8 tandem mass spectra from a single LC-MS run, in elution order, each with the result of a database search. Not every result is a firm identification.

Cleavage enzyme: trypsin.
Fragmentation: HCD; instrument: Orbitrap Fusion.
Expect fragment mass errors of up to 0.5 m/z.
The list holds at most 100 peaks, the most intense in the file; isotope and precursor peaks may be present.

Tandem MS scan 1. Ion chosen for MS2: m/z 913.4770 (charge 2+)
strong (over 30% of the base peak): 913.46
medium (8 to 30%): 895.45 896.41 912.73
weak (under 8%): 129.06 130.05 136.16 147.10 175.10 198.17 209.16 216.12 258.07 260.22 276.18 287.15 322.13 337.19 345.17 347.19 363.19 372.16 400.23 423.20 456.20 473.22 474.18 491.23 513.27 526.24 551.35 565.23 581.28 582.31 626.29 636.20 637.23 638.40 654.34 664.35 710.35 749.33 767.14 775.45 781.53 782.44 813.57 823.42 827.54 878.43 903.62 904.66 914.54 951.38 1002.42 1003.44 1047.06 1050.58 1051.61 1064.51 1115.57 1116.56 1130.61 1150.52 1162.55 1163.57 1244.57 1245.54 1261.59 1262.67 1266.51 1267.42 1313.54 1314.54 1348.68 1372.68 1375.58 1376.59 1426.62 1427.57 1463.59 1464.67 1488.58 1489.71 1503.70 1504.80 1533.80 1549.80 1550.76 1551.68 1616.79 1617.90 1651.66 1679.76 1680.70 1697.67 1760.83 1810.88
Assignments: [(147.10, "y1"), (276.18, "y2"), (347.19, "y3"), (1489.71, "y14"), (337.19, "b3"), (581.28, "b5"), (710.35, "b6"), (823.42, "b7"), (951.38, "b8"), (1050.58, "b9"), (1550.76, "b15"), (129.06, "y1-18"), (258.07, "y2-18"), (1261.59, "b12-18"), (1533.80, "b15-17"), (904.66, "parent-18^2"), (1051.61, "b9 M+1"), (1551.68, "b15 M+1")]
Top candidate: KAHLMEIQVN[+0.9840]GGTVAEK
Chance of being right: 0.60
Lower-ranked matches: KAHLMEIQ[+0.9840]VNGGTVAEK (confidence 0.35)

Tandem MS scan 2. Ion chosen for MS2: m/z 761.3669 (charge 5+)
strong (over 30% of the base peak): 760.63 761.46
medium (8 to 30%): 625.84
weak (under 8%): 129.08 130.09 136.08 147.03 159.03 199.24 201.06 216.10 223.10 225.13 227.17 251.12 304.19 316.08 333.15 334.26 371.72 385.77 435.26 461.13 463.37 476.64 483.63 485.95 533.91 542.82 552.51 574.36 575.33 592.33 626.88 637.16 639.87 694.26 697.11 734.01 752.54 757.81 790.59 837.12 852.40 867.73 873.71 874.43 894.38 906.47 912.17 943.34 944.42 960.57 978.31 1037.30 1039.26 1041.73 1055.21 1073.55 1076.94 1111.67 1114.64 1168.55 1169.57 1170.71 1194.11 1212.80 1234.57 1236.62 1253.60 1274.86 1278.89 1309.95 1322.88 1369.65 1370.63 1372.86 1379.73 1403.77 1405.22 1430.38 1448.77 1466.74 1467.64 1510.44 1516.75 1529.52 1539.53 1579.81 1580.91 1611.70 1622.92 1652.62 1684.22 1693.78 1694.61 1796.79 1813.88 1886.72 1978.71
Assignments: [(147.03, "y1"), (333.15, "y2"), (461.13, "y3"), (574.36, "y4"), (1278.89, "y11"), (1379.73, "y12"), (1466.74, "y13"), (734.01, "y13^2"), (1579.81, "y14"), (790.59, "y14^2"), (1309.95, "y23^2"), (873.71, "y23^3"), (251.12, "b2"), (385.77, "b7^2"), (435.26, "b8^2"), (485.95, "b9^2"), (542.82, "b10^2"), (592.33, "b11^2"), (943.34, "b17^2"), (1055.21, "b19^2"), (1168.55, "b21^2"), (1039.26, "b29^3"), (1076.94, "b30^3"), (1114.64, "b31^3"), (129.08, "y1-18"), (316.08, "y2-17"), (1448.77, "y13-18"), (304.19, "b3-18"), (223.10, "a2"), (757.81, "parent-18^5"), (136.08, "Y immonium"), (159.03, "W immonium"), (1467.64, "y13 M+1")]
Top candidate: YSAHSSHVTNVSFTHN[+0.9840]DSHLISTGGKDM[+15.9949]SIIQWK selected as M+1
Chance of being right: 0.50
Lower-ranked matches: YSAHSSHVTN[+0.9840]VSFTHNDSHLISTGGKDM[+15.9949]SIIQWK selected as M+1 (confidence 0.20); YSAHSSHVTNVSFTHNDSHLISTGGKDM[+15.9949]SIIQWK selected as M+2 (confidence 0.20)

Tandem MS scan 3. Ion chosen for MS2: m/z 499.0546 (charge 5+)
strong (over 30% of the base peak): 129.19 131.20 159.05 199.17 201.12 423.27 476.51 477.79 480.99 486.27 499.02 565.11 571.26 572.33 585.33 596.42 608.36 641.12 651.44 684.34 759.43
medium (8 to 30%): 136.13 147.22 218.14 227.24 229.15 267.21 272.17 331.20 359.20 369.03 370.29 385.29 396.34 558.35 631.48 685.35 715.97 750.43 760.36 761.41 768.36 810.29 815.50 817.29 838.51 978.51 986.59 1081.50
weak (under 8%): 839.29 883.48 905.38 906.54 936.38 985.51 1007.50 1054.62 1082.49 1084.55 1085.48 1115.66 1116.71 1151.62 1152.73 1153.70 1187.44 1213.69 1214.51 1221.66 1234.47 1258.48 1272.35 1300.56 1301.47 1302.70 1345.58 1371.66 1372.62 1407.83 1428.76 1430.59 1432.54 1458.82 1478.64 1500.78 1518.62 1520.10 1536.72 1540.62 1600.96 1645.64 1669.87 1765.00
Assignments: [(147.22, "y1"), (218.14, "y2"), (331.20, "y3"), (978.51, "y9"), (1115.66, "y10"), (558.35, "y10^2"), (651.44, "y12^2"), (715.97, "y13^2"), (477.79, "y13^3"), (759.43, "y14^2"), (838.51, "y16^2"), (641.12, "y18^3"), (1152.73, "y21^2"), (571.26, "b4"), (684.34, "b5"), (815.50, "b6"), (129.19, "y1-18"), (201.12, "y2-17"), (750.43, "y14-18^2"), (136.13, "Y immonium"), (159.05, "W immonium"), (572.33, "b4 M+1"), (685.35, "b5 M+1")]
Top candidate: WRVEIMSASEGEHGGYKEIIAK selected as M+1
Chance of being right: 0.99
Lower-ranked matches: none
Modified residues: none | Matched intensity: 47%

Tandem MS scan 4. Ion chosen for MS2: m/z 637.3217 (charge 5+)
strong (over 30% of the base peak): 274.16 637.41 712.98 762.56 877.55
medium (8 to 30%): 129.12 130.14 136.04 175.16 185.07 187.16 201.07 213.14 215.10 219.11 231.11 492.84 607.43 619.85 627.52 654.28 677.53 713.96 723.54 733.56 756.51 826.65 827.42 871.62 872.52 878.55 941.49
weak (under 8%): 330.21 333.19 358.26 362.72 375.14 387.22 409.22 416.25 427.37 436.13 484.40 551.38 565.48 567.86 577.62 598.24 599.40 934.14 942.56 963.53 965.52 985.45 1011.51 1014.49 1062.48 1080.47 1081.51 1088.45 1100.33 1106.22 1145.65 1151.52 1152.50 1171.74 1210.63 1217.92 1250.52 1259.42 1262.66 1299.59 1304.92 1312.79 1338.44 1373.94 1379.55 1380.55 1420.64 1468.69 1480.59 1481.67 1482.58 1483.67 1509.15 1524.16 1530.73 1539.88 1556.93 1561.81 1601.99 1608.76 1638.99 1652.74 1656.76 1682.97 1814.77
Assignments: [(175.16, "y1"), (274.16, "y2"), (619.85, "y11^2"), (677.53, "y12^2"), (712.98, "y13^2"), (762.56, "y14^2"), (1652.74, "y15"), (877.55, "y16^2"), (934.14, "y17^2"), (871.62, "b8"), (436.13, "b8^2"), (492.84, "b9^2"), (607.43, "b11^2"), (1299.59, "b24^2"), (1062.48, "y9-18"), (1210.63, "y22-18^2"), (330.21, "b3-17"), (826.65, "y23-18^3 or y15^2")]
Top candidate: KFAHSN[+0.9840]GQLNDTLTEVADGTLRDLGHDVR selected as M+2
Chance of being right: 0.85
Lower-ranked matches: none
Modified residues: deamidation on N6 | Matched intensity: 32%

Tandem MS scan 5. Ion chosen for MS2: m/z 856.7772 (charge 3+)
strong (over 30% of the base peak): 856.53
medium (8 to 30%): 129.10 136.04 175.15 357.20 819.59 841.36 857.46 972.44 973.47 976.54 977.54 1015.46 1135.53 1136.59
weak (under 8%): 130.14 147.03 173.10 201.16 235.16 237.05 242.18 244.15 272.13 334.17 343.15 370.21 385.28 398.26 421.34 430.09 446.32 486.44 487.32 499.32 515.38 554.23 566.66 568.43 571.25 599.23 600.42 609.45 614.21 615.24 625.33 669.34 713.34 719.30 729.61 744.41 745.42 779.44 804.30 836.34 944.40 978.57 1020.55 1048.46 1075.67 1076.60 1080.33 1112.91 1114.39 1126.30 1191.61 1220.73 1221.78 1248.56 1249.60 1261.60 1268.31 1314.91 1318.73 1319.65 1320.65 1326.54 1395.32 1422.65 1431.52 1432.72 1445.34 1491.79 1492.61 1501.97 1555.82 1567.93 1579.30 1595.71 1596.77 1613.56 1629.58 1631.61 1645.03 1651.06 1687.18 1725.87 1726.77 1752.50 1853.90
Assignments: [(147.03, "y1"), (499.32, "y4"), (804.30, "y7"), (976.54, "y9"), (1075.67, "y10"), (1318.73, "y12"), (1725.87, "y15"), (1853.90, "y16"), (614.21, "b6"), (713.34, "b7"), (357.20, "b7^2"), (841.36, "b8"), (421.34, "b8^2"), (972.44, "b9"), (1135.53, "b10"), (568.43, "b10^2"), (1248.56, "b11"), (1491.79, "b13"), (129.10, "a1 or y1-18"), (136.04, "Y immonium"), (1076.60, "y10 M+1"), (1249.60, "b11 M+1"), (1726.77, "y15 M+1")]
Top candidate: REGATVVQMYLQDVTASMSRPVK selected as M+2
Chance of being right: 0.95
Lower-ranked matches: none
Modified residues: none | Matched intensity: 26%

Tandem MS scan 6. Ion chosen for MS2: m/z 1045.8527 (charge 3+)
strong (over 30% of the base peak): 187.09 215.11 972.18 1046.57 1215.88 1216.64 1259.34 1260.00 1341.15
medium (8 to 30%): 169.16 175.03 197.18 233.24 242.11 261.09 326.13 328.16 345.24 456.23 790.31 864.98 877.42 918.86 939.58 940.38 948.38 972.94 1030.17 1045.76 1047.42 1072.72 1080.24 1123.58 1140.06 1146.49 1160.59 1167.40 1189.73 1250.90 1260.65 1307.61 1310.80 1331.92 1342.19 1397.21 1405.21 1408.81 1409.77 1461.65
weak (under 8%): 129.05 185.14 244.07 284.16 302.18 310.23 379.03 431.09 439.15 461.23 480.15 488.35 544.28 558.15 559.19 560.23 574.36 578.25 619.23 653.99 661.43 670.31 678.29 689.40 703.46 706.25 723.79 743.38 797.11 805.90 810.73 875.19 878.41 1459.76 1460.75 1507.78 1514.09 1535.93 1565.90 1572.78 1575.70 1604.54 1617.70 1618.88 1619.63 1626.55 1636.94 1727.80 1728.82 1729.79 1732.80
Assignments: [(175.03, "y1"), (431.09, "y4"), (345.24, "y6^2"), (790.31, "y7"), (877.42, "y8"), (948.38, "y9"), (1160.59, "y11"), (1307.61, "y12"), (1727.80, "y15"), (972.18, "y17^2"), (1080.24, "y19^2"), (1123.58, "y20^2"), (1167.40, "y21^2"), (1215.88, "y22^2"), (1259.34, "y23^2"), (1461.65, "y26^2"), (215.11, "b2"), (328.16, "b3"), (456.23, "b4"), (619.23, "b5"), (706.25, "b6"), (1408.81, "b13"), (197.18, "b2-18"), (187.09, "a2"), (878.41, "y8 M+1"), (1409.77, "b13 M+1")]
Top candidate: TLLQYSPSSTN[+0.9840]SQPWHFIVASTEEGKAR
Chance of being right: 0.55
Lower-ranked matches: TLLQYSPSSTNSQ[+0.9840]PWHFIVASTEEGKAR (confidence 0.10)

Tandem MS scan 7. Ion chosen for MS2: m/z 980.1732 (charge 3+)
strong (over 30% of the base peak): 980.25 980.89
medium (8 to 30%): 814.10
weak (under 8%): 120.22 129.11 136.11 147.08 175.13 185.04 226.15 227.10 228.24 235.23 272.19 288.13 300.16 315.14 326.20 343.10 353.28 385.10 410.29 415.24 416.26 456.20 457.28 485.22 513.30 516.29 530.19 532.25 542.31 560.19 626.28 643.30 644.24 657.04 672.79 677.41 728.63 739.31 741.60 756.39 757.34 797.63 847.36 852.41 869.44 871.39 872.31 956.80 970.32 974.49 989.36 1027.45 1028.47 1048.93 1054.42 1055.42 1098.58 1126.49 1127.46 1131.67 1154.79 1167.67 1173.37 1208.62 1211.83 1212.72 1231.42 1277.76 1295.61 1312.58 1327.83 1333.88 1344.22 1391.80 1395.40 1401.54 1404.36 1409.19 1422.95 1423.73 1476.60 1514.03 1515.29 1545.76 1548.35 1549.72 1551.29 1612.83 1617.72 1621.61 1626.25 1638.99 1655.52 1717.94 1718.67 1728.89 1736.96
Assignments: [(175.13, "y1"), (272.19, "y2"), (385.10, "y3"), (516.29, "y4"), (871.39, "y15^2"), (956.80, "y17^2"), (485.22, "b4"), (300.16, "b5^2"), (1027.45, "b9"), (1312.58, "b12"), (1154.79, "b21^2"), (1211.83, "b22^2"), (1277.76, "b23^2"), (814.10, "y14^2 or b15^2"), (974.49, "parent-18^3"), (1028.47, "b9 M+1")]
Top candidate: VNRDNISLDLGN[+0.9840]NAEAVILREDMLPR
Chance of being right: 0.65
Lower-ranked matches: VNRDNISLDLGNN[+0.9840]AEAVILREDMLPR (confidence 0.15)

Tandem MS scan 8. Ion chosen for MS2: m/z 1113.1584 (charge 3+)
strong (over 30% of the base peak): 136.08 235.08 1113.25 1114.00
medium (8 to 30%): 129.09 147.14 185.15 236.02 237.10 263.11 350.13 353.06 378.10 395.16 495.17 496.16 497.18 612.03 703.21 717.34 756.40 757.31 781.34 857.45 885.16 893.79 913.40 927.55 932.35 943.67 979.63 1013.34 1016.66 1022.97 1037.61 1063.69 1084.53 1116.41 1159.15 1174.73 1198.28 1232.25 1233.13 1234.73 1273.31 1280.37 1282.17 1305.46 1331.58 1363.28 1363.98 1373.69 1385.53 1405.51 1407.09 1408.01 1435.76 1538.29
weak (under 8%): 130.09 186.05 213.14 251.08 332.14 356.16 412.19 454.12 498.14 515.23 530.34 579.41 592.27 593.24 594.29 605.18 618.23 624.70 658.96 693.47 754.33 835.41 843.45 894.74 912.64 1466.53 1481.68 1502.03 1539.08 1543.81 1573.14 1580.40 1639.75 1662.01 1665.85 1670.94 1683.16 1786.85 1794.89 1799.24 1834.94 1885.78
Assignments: -
Top candidate: not identified